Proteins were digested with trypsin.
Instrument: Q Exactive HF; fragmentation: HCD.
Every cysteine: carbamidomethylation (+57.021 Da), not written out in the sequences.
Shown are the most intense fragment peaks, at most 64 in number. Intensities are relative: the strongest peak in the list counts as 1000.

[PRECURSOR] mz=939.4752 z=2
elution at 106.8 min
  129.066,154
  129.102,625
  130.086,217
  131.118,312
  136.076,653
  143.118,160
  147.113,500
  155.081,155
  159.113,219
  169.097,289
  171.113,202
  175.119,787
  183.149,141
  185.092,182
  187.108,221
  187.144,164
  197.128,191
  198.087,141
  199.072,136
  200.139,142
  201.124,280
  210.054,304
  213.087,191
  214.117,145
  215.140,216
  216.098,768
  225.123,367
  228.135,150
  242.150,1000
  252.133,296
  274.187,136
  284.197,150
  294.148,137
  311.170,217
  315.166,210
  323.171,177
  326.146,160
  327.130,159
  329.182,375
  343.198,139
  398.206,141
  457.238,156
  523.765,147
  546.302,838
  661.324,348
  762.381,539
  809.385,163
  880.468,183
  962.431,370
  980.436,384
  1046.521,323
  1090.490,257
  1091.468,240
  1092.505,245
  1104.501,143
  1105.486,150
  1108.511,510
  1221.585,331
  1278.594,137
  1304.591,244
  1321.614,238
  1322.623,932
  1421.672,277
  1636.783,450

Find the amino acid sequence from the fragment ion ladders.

Neutral precursor mass: 1876.936 Da, from m/z 939.4752 at charge 2+.

Here is the y series, read from the C-terminus and starting from water plus a proton (19.018):
y1 175.119: +156.101 = R
y2 274.187: +99.068 = V
y(n) 546.302: +272.115 = residues left unassigned
y(n) 661.324: +115.022 = D
y(n) 762.381: +101.057 = T
y(n) 980.436: +218.055 = a gap that may be A + M(+15.99), or M + S (this step gives no order)
y(n) 1108.511: +128.075 = Q
y(n) 1221.585: +113.074 = L/I
y(n) 1322.623: +101.038 = T
y(n) 1636.783: +314.160 = a gap that may be K + W (this step gives no order)
Remainder from the last y ion to MH+: 241.16 = a gap that may be K + L/I, or L/I + Q (this step gives no order)

Reading the b ions from the N-terminus, with a proton (1.007) as the start:
b2 242.150: +241.143 = a gap that may be L/I + Q (this step gives no order)
b3 329.182: +87.032 = S
b4 457.238: +128.056 = Q

b 457.238 plus y 1322.623 differs from the neutral mass plus two protons by 99.09 = V

Partial sequence: <gap 241.143>SQVTLQ<gap 218.055>TD<gap 272.115>VR. L is written for L/I.

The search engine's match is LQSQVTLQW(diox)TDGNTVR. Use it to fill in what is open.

The gap of 241.143 is LQ, calculated 241.143.
The gap of 218.055 is W(diox), calculated 218.069.
The gap of 272.115 is GNT, calculated 272.112.
Total: 1876.928 Da calculated, 1876.936 Da from the precursor.

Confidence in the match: fairly high, 90%
Marked peaks: {"242.15": "b2", "1322.62": "y11", "546.30": "y5", "175.12": "y1", "216.10": "internal-QS", "762.38": "y7", "1108.51": "y9", "1636.78": "y14", "980.44": "y8", "329.18": "b3", "962.43": "y8-H2O", "225.12": "b2-NH3", "661.32": "y6", "1221.59": "y10", "201.12": "internal-VT", "1090.49": "y9-H2O", "1091.47": "y9-NH3", "311.17": "b3-H2O", "215.14": "internal-TL", "315.17": "internal-SQV", "197.13": "internal-TL-H2O", "187.14": "internal-TL-CO", "457.24": "b4", "228.14": "internal-QV", "200.14": "internal-QV-CO", "198.09": "internal-QS-H2O", "343.20": "internal-TLQ", "274.19": "y2"}